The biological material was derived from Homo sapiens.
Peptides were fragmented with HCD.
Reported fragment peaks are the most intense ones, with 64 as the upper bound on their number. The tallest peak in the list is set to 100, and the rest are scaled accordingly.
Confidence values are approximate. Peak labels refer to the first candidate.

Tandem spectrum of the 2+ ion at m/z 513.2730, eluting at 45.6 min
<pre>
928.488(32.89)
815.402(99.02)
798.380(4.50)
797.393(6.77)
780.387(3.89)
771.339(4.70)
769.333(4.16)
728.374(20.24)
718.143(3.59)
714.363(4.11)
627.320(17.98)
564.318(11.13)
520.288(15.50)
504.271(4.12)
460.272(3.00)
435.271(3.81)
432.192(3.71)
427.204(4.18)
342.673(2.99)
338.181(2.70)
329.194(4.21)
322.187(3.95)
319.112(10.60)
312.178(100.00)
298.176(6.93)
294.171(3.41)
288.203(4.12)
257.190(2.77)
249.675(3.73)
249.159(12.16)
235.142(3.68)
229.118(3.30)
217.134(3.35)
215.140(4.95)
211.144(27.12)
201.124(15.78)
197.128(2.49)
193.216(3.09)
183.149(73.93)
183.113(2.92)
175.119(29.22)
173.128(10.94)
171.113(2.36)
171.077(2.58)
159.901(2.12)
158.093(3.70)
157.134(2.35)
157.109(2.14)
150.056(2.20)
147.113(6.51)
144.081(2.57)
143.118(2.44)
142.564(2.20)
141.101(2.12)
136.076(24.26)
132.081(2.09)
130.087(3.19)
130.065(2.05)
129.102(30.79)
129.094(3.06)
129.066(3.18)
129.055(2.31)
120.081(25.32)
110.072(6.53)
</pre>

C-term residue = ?
Residue: arginine (R).

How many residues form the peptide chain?
9 amino acid residues.

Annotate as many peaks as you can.
175.119 = y1 +R, 312.178 = y2 +H, 427.204 = y3 +D, 627.320 = y5 +SL, 728.374 = y6 +T, 815.402 = y7 +S, 928.488 = y8 +L, 211.144 = b2 +PL, 298.176 = b3 +S, 714.363 = b7, 157.109 = y1-H2O, 158.093 = y1-NH3, 797.393 = y7-H2O, 798.380 = y7-NH3, 183.149 = a2, 504.271 = precursor-H2O^2, 173.128 = internal-LS-CO, 183.113 = internal-LS-H2O, 201.124 = internal-LS, 229.118 = internal-LD, 110.072 = H immonium

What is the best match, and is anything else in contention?
PLSTSLDHR, 99%

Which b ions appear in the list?
b2, b3 and b7.

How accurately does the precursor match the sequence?
The expected m/z is 513.2724, making the error +1.3 ppm.